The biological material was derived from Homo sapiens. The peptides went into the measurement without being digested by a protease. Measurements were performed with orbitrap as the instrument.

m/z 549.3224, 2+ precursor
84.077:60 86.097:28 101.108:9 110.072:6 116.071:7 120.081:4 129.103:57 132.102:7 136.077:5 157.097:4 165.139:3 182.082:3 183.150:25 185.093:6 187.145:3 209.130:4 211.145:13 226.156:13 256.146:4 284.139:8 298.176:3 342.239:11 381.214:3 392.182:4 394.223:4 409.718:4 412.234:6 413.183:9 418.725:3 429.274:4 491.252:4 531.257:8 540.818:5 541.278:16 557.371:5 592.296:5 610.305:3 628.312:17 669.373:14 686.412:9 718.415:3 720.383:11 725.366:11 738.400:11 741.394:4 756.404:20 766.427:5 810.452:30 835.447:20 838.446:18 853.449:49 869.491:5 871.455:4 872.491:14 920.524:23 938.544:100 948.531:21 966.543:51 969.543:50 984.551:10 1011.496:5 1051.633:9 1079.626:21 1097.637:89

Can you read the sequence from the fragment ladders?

The precursor ion at m/z 549.3224 carries charge 2+, so its neutral mass is 1096.630 Da.

y series | from C-terminus | start H2O + H+ (19.018):
y1 132.102: +113.084 = L/I
y3 342.239: +210.137 = maybe L/I + P; order not shown
y4 429.274: +87.035 = S
y5 557.371: +128.097 = K
y6 686.412: +129.041 = E
y7 872.491: +186.079 = W
y8 969.543: +97.052 = P
MH+ minus the last y ion: 128.09 = K

b ladder, starting at 1.007 for a proton, read from the N-terminus:
b2 226.156: +225.149 = maybe K + P; order not shown
b3 412.234: +186.078 = W
b4 541.278: +129.044 = E
b5 669.373: +128.095 = K
b6 756.404: +87.031 = S
b7 853.449: +97.045 = P
b8 966.543: +113.094 = L/I
MH+ less water exceeds the last b ion by 113.08, corresponding to L/I

The spectrum matches KPWEKSPIL, whose calculated mass is 1096.628 Da. The masses do not tell L from I, so that choice is not read from the ladders.

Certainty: 99%
Peak annotations: 938.544 = a8 | 1097.637 = precursor | 966.543 = b8 | 969.543 = y8 | 853.449 = b7 | 86.097 = Imm-L/I | 948.531 = b8-H2O | 835.447 = b7-H2O | 756.404 = b6 | 628.312 = internal-PWEKS | 541.278 = b4 | 669.373 = b5 | 872.491 = y7 | 226.156 = b2 | 725.366 = internal-PWEKSP | 342.239 = y3 | 738.400 = b6-H2O | 413.183 = internal-PWE | 686.412 = y6 | 101.108 = a1 | 531.257 = internal-WEKS | 132.102 = y1 | 412.234 = b3 | 557.371 = y5 | 394.223 = b3-H2O | 429.274 = y4 | 209.130 = b2-NH3 | 418.725 = b7-NH3^2 | 298.176 = internal-SPI